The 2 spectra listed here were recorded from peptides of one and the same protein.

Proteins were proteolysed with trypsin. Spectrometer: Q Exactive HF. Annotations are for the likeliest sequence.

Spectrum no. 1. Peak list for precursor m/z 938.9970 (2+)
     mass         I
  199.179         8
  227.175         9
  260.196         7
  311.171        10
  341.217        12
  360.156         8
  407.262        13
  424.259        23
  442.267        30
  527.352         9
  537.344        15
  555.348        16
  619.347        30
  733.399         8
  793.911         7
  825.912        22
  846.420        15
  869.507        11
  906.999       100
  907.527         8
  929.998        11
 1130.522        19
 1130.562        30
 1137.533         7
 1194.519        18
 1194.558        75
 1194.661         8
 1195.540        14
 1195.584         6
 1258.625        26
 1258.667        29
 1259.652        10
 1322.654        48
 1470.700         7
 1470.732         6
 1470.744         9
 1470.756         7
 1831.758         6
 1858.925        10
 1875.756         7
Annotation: 260.196 (y2), 407.262 (y3), 619.347 (y5), 733.399 (y6), 1137.533 (y9), 1194.558 (y10), 1322.654 (y11), 825.912 (y14 2+), 227.175 (b2), 341.217 (b3), 442.267 (b4), 555.348 (b5), 869.507 (b8), 1258.667 (b11), 1470.732 (b13), 793.911 (y14-CH4SO 2+), 424.259 (b4-H2O), 537.344 (b5-H2O), 199.179 (a2), 527.352 (a5), 906.999 (precursor-CH4SO 2+), 929.998 (precursor-H2O 2+), 360.156 (PDF internal)
Top hit: IINTLKGEQM(+15.99)NPDFIK
Posterior probability: 99%

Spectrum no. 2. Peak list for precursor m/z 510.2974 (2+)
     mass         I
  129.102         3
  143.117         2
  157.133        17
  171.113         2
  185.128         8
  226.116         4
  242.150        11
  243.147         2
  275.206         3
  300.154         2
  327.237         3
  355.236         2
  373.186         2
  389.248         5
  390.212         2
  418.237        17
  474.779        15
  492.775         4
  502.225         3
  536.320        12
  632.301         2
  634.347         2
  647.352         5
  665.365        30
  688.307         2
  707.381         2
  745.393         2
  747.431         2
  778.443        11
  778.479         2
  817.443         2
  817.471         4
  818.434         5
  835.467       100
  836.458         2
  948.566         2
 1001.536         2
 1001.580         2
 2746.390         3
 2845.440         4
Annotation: 275.206 (y2), 389.248 (y3), 536.320 (y4), 665.365 (y5), 778.443 (y6), 835.467 (y7), 418.237 (y7 2+), 948.566 (y8), 474.779 (y8 2+), 185.128 (b2), 242.150 (b3), 355.236 (b4), 745.393 (b7), 129.102 (y1-H2O), 647.352 (y5-H2O), 817.443 (y7-H2O), 818.434 (y7-NH3), 157.133 (a2), 327.237 (a4), 143.117 (LG-CO internal), 171.113 (LG internal), 243.147 (NK internal), 300.154 (GLE internal), 390.212 (FNK internal)
Top hit: ALGLEFNKK
Posterior probability: 99%

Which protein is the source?
Inactive glutathione S-transferase D3 (GstD3, Q9VG97).

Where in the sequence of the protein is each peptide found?
ALGLEFNKK (5-13), IINTLKGEQMNPDFIK (14-29).

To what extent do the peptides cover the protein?
Of the 199 residues in the protein, the peptides cover 25, or 13%.